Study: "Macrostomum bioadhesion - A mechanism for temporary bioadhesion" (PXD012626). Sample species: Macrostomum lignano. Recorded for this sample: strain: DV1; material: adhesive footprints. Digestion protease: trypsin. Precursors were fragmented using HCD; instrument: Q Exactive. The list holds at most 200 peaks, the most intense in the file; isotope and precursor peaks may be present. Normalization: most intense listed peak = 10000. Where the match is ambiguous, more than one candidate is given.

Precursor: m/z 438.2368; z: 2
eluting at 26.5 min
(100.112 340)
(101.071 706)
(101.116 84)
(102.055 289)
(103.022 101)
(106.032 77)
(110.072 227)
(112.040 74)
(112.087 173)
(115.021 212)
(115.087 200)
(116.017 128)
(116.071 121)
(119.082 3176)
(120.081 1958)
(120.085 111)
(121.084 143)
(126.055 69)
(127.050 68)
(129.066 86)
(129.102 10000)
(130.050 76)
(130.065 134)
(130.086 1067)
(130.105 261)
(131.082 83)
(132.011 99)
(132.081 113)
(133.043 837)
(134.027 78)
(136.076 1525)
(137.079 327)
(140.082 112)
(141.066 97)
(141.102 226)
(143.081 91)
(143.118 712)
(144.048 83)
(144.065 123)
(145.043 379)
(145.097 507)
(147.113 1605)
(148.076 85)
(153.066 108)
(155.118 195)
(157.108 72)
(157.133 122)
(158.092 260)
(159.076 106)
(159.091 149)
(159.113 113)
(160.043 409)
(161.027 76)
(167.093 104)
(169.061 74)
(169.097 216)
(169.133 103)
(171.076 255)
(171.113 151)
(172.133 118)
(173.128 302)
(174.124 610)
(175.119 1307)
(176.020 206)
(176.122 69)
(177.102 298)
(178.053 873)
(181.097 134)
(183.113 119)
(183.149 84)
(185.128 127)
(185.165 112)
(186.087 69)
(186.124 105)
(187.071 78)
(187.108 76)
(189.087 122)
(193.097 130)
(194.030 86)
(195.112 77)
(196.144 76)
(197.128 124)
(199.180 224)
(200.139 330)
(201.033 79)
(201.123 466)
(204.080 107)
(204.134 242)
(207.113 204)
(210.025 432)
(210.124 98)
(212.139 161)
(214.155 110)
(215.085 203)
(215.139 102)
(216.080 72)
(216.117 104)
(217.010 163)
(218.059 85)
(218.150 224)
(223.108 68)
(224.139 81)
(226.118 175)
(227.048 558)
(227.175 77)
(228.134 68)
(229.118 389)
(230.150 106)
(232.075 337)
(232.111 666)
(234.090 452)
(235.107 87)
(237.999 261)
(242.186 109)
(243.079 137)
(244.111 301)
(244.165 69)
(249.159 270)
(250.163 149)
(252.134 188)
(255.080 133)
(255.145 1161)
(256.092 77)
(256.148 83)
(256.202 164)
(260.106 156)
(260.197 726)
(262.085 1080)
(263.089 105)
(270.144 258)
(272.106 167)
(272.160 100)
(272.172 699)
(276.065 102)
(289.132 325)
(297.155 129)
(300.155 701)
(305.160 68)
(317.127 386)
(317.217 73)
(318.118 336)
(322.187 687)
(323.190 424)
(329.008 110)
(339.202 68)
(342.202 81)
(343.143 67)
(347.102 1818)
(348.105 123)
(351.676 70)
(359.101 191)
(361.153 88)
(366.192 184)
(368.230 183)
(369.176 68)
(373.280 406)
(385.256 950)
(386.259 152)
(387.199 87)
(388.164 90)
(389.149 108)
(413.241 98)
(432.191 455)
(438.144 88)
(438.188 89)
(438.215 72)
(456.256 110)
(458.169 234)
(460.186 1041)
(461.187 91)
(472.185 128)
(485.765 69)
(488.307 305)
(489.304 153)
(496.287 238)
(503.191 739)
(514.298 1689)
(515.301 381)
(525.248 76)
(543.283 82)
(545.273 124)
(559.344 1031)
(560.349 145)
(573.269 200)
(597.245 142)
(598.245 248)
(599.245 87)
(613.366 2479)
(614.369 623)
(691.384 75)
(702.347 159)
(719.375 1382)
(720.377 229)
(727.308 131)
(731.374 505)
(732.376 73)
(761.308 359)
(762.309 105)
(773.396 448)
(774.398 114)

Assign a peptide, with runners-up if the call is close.
- (cam)-VC(cam)ADLIK (90%)

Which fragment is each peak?
129.102 = a1 | 130.086 = y1-NH3 | 133.043 = immonium C(cam) | 147.113 = y1 | 242.186 = y2-H2O | 260.197 = y2 | 289.132 = a2 | 300.155 = int(ADL) | 317.127 = b2 | 342.202 = int(DLI) | 347.102 = int(C(cam)AD) | 348.105 = int(C(cam)AD) isotope | 351.676 = y6-NH3++ | 373.280 = y3 | 388.164 = b3 | 413.241 = int(ADLI) | 460.186 = int(C(cam)ADL) | 461.187 = int(C(cam)ADL) isotope | 488.307 = y4 | 503.191 = b4 | 559.344 = y5 | 560.349 = y5 isotope | 702.347 = y6-NH3 | 719.375 = y6 | 720.377 = y6 isotope

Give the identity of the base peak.
At m/z 129.102 the ion is a1, which denotes the first residue (V), charge 1+, minus CO.

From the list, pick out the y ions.
y1, y2, y3, y4, y5 and y6.

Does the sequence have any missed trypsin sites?
Zero.

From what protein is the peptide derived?
Small ribosomal subunit protein uS10 (A0A1I8GGL3), residues 167 to 173 (shared; other genes: 6).